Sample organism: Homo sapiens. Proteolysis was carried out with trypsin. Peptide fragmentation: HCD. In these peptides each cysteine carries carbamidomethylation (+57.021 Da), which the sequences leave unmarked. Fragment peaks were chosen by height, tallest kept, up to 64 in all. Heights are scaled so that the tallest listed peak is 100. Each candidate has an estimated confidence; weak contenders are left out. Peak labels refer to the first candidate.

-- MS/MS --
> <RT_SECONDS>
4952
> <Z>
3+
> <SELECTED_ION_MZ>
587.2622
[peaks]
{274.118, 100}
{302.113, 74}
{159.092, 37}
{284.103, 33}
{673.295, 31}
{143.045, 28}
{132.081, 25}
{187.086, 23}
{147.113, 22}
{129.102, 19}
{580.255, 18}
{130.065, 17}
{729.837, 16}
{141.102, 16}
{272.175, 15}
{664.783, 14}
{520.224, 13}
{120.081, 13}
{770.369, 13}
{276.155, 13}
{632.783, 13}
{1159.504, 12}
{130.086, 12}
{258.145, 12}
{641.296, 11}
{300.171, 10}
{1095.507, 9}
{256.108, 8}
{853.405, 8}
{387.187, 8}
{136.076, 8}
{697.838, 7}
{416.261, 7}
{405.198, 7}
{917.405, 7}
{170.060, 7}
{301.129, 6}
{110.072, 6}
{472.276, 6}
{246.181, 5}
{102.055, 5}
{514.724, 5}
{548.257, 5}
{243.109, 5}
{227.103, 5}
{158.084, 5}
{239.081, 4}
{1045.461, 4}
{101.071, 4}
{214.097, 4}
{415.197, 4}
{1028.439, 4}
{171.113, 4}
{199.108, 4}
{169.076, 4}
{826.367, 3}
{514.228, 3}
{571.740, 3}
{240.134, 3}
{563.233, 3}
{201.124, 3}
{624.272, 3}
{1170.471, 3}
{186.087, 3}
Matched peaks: 147.113 y1; 276.155 y2; 405.198 y3; 520.224 y4; 770.369 y6; 917.405 y7; 1045.461 y8; 1159.504 y9; 580.255 y9++; 673.295 y10++; 729.837 y11++; 302.113 b2; 415.197 b3; 129.102 y1-H2O; 130.086 y1-NH3; 258.145 y2-H2O; 387.187 y3-H2O; 853.405 y7-CH4SO; 1028.439 y8-NH3; 514.228 y8-H2O++; 514.724 y8-NH3++; 1095.507 y9-CH4SO; 548.257 y9-CH4SO++; 571.740 y9-NH3++; 641.296 y10-CH4SO++; 664.783 y10-NH3++; 697.838 y11-CH4SO++; 284.103 b2-H2O; 274.118 a2; 243.109 internal NQ; 272.175 internal WI-CO; 300.171 internal WI; 301.129 internal WN; 101.071 imm(Q); 102.055 imm(E); 110.072 imm(H); 159.092 imm(W)
Peptide candidates: {"DWIWNQM[Oxidation]HIDEEK": 0.99}
PTMs: oxidation on M7 | Precursor mass error: -1.4 ppm | Bond coverage: 10 of 12 | Species: Homo sapiens | Observed mass: 1758.765 Da | Order not fixed by the main ion series: D1-W2, H8-I9